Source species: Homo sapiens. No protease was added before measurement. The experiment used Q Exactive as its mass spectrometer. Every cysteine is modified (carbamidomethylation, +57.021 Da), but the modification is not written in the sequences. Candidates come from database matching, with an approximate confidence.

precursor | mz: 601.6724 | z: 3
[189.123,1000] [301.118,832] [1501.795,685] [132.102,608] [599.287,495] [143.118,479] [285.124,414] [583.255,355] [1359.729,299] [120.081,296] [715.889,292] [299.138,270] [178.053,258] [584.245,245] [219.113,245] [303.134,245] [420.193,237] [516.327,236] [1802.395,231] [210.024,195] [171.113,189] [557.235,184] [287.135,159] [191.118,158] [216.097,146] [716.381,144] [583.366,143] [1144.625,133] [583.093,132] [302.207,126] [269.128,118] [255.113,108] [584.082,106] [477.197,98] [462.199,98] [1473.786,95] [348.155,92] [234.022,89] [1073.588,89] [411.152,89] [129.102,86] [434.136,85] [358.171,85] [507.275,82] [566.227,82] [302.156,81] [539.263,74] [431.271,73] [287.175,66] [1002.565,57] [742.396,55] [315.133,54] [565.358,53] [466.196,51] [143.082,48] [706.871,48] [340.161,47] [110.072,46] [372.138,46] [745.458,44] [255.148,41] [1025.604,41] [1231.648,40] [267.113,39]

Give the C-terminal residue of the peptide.
L/I, leucine or isoleucine.

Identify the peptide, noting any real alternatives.
1. FAEEGKKLVAASQAALGL [99%]

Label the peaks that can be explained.
- y2, 189.123
- b15, 1501.795
- y1, 132.102
- b13, 1359.729
- Imm-F, 120.081
- b14^2+, 715.889
- b2, 219.113
- y2-H2O, 171.113
- internal ASQ, 287.135
- a2, 191.118
- b11, 1144.625
- y3, 302.207
- b4, 477.197
- b3, 348.155
- b10, 1073.588
- internal AASQ, 358.171
- b9, 1002.565
- b15-H2O^2+, 742.396
- b14-H2O^2+, 706.871
- b12, 1231.648